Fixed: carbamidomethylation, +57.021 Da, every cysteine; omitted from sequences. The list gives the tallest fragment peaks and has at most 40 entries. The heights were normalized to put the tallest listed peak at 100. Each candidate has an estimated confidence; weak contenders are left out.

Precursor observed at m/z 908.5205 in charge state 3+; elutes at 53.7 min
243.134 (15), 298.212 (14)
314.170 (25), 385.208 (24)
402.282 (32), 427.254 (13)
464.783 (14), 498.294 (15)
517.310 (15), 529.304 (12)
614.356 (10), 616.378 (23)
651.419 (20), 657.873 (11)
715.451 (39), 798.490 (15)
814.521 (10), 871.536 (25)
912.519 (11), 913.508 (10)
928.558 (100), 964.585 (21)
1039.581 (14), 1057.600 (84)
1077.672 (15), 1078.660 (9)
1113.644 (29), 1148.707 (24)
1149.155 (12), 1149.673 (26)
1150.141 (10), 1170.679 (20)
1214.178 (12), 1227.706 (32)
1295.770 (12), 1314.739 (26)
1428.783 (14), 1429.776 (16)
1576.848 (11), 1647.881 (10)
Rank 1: LALEAPIKQIAFNSGLEGGVVVDKVR (prob. 0.99)
Elemental formula: C123H207N33O36; Precursor mass error: +0.6 ppm; Share of listed intensity explained: 87%; Backbone bonds with an ion: 18 of 25; Order not shown by the fragments: L1-L3, P6-Q9, K24-R26
Peaks accounted for: 243.134 -> int. LE, 298.212 -> b(3), 314.170 -> int. ALE, 385.208 -> int. ALEA, 402.282 -> y(3), 427.254 -> b(4), 464.783 -> y(9)^2+, 498.294 -> b(5), 517.310 -> y(4), 529.304 -> y(10)^2+, 614.356 -> y(12)^2+, 616.378 -> y(5), 651.419 -> int. PIKQIA, 657.873 -> y(13)^2+, 715.451 -> y(6), 814.521 -> y(7), 871.536 -> y(8), 928.558 -> y(9), 964.585 -> b(9), 1039.581 -> y(10)-18, 1057.600 -> y(10), 1077.672 -> b(10), 1113.644 -> y(21)^2+, 1148.707 -> b(11), 1149.155 -> y(22)^2+, 1170.679 -> y(11), 1227.706 -> y(12), 1295.770 -> b(12), 1314.739 -> y(13), 1428.783 -> y(14), 1429.776 -> y(14) iso1

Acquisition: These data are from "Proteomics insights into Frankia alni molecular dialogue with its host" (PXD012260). The sample was prepared from Frankia alni ACN14a. Experimental condition: strain: ACN14a. Enzyme used for proteolysis: trypsin. Spectrometer: Q Exactive.